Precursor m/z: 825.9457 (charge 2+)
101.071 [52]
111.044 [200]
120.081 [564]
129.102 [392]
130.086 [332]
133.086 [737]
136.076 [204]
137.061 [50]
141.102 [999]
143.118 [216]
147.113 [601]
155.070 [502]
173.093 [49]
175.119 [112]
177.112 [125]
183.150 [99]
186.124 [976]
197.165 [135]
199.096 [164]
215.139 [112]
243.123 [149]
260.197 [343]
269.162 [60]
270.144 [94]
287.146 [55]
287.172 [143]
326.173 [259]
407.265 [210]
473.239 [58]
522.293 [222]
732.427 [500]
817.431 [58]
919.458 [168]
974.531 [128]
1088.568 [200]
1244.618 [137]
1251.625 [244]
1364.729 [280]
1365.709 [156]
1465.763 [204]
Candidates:
1. (+57.02)-KTLYNNQPIDFLK, probability 85%
2. K(+57.02)TLYNNQPIDFLK, probability 5%
Modified residues: carbamidomethylation on the N-terminus
Elemental formula: C76H119N19O22
Calculated mass: 1649.8777 Da
Intensity explained: 64%
Bond coverage: 10 of 12
Protein match: Bleomycin hydrolase (BLMH, Q13867)
Protein positions: 297-309
Taxon: Homo sapiens
Measured neutral mass: 1649.877 Da
Fragment annotation for the leading candidate: 147.113 -> y1+ | 260.197 -> y2+ | 407.265 -> y3+ | 522.293 -> y4+ | 732.427 -> y6+ | 974.531 -> y8+ | 1088.568 -> y9+ | 1251.625 -> y10+ | 1364.729 -> y11+ | 1465.763 -> y12+ | 186.124 -> b1+ | 287.172 -> b2+ | 919.458 -> b7+ | 1244.618 -> b10+ | 129.102 -> y1-H2O+ | 130.086 -> y1-NH3+ | 269.162 -> b2-H2O+ | 270.144 -> b2-NH3+ | 817.431 -> precursor-NH3++ | 215.139 -> int TL | 326.173 -> int PID | 473.239 -> int PIDF | 101.071 -> Q immonium | 120.081 -> F immonium | 136.076 -> Y immonium

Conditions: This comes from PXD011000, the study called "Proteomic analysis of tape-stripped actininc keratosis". Taxon: Homo sapiens. The sample: material: skin stratum corneum (tape strip); clinical group: normal skin. Digestion was done with trypsin. Setup: Q Exactive, HCD.